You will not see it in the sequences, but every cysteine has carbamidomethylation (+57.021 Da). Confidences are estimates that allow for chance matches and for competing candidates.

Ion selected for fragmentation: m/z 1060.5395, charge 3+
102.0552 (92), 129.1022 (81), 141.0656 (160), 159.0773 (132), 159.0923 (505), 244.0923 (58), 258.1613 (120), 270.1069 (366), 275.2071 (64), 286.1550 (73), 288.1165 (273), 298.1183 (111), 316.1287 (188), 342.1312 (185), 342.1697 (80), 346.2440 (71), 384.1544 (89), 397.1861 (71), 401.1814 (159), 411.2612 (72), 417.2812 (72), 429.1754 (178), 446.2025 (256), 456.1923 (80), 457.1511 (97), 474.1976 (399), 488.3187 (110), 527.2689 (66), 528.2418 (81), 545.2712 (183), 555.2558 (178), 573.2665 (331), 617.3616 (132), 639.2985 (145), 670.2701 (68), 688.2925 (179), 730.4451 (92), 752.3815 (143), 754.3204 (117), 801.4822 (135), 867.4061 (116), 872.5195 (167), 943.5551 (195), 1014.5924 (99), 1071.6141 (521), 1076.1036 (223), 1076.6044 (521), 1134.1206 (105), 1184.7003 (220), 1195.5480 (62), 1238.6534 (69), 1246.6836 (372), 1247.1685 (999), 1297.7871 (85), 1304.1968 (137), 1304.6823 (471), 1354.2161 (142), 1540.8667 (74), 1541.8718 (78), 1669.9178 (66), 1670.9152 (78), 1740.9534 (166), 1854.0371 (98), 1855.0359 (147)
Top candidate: GTEWVDPEDPTVIAENELLGAAAAIEAAAKK [very strong, 99%]
Modifications: none; Molecular formula: C140H223N35O49; Monoisotopic mass: 3178.6034 Da; Precursor error: -2.1 ppm; Intensity explained: 69%; Cleavages seen: 23 of 30; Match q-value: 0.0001; Taxon: Homo sapiens; Precursor neutral mass: 3178.597 Da
Fragment ions: 1071.61 y12 | 1076.60 y22++ iso1 | 159.09 W immonium | 474.20 b4 | 270.11 b3-H2O | 573.27 b5 | 288.12 b3 | 446.20 a4 | 1076.10 y22++ | 1184.70 y13 | 943.56 y10 | 316.13 EW internal | 342.13 DPE internal | 545.27 a5 | 688.29 b6 | 555.26 b5-H2O | 872.52 y9 | 1740.95 y18 | 141.07 b2-H2O | 401.18 WVD internal | 1855.04 y19 iso1 | 639.30 PEDPTV internal | 801.48 y8 | 159.08 b2 | 617.36 y6 | 258.16 WV-CO internal | 298.12 EW-H2O internal | 488.32 y5 | 1014.59 y11 | 1854.04 y19 | 102.06 E immonium | 730.45 y7 | 1297.79 y14 | 129.10 y1-H2O | 456.19 b4-H2O | 1541.87 y16 iso1 | 1670.92 y17 iso1 | 1540.87 y16 | 286.16 WV internal | 417.28 y4 | 411.26 PTVI internal | 346.24 y3 | 1669.92 y17 | 275.21 y2 | 244.09 EN internal

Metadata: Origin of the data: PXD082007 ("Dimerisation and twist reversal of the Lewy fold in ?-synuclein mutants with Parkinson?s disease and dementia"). This one is from Homo sapiens. Proteins were proteolysed with trypsin. Spectra were acquired by HCD fragmentation.